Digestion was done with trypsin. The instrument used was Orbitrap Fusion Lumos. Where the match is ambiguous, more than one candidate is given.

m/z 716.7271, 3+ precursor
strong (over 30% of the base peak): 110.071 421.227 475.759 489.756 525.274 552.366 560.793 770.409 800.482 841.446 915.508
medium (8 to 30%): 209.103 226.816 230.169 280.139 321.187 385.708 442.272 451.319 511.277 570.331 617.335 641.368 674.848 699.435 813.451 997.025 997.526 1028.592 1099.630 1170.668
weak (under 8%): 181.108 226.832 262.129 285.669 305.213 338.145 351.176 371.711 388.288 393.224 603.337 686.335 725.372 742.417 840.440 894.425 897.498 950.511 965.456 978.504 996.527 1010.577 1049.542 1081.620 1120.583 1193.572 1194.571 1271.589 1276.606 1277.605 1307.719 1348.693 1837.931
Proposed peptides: {"(+304.21)-HQAEAHAAIDTFTK(+304.21)": 0.99}
Molecular formula: C83[13C]14H152N22[15N]4O28 | Error: -1.2 ppm | Cleavages seen: 13 of 13 | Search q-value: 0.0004 | Precursor neutral mass: 2147.159 Da
Fragment assignments: y1+ = 451.319; y2+ = 552.366; y3+ = 699.435; y4+ = 800.482; y5+ = 915.508; y6+ = 1028.592; y7+ = 1099.630; y8+ = 1170.668; y9+ = 1307.719; b1+ = 442.272; b2+ = 570.331; b2++ = 285.669; b3+ = 641.368; b3++ = 321.187; b4+ = 770.409; b4++ = 385.708; b5+ = 841.446; b5++ = 421.227; b6+ = 978.504; b6++ = 489.756; b7+ = 1049.542; b7++ = 525.274; b8+ = 1120.583; b8++ = 560.793; b9++ = 617.335; b10+ = 1348.693; b10++ = 674.848; b11++ = 725.372; y5-H2O+ = 897.498; y6-H2O+ = 1010.577; y7-H2O+ = 1081.620; a4+ = 742.417; a5+ = 813.451; a6+ = 950.511; internal-AH-CO = 181.108; internal-AH = 209.103; internal-AHA = 280.139; internal-EAH = 338.145; internal-AHAA = 351.176; internal-HAAI = 393.224; imm H = 110.071; whole tag = 305.213